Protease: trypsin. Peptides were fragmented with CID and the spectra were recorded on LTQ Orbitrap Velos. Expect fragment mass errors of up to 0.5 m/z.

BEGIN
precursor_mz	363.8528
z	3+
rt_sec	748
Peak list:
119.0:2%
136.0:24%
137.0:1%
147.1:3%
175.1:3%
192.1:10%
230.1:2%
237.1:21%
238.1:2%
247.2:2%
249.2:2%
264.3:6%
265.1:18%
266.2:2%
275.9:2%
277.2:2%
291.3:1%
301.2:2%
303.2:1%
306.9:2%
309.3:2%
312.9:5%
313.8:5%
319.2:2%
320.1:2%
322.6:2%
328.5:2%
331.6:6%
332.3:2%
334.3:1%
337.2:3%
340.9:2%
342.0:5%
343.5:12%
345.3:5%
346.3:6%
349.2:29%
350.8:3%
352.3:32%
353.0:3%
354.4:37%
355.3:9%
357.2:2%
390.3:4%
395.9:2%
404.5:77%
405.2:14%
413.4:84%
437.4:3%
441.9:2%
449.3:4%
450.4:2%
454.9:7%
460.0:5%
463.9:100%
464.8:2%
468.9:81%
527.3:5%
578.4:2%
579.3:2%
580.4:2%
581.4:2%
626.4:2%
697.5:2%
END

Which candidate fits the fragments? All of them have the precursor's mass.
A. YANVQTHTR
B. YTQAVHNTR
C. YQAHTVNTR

Candidate B.

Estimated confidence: 99%
Annotation: 175.1 is y1+ +R, 390.3 is y3+ +NT, 527.3 is y4+ +H, 264.3 is y4++, 697.5 is y6+ +AV, 349.2 is y6++, 413.4 is y7++ +Q, 463.9 is y8++ +T, 265.1 is b2+ +YT, 350.8 is b6++, 237.1 is a2+, 136.0 is imm(Y)